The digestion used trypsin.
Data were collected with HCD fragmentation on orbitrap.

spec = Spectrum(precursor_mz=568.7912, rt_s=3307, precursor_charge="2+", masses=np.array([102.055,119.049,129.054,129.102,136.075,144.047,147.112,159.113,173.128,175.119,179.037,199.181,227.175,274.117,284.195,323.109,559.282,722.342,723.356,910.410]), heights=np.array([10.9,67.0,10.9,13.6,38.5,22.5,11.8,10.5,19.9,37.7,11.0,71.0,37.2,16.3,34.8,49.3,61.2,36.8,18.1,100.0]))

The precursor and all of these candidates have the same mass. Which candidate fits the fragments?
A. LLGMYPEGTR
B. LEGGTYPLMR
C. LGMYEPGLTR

A, LLGMYPEGTR. Ion types: b and y; matched: 6 for A, 1 for B and 1 for C.

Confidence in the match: high, 99%
Ions assigned: immonium E = 102.055 | immonium Y = 136.075 | y(1) = 175.119 | a(2) = 199.181 | b(2) = 227.175 | b(3) = 284.195 | y(5) = 559.282 | y(6) = 722.342 | y(8) = 910.410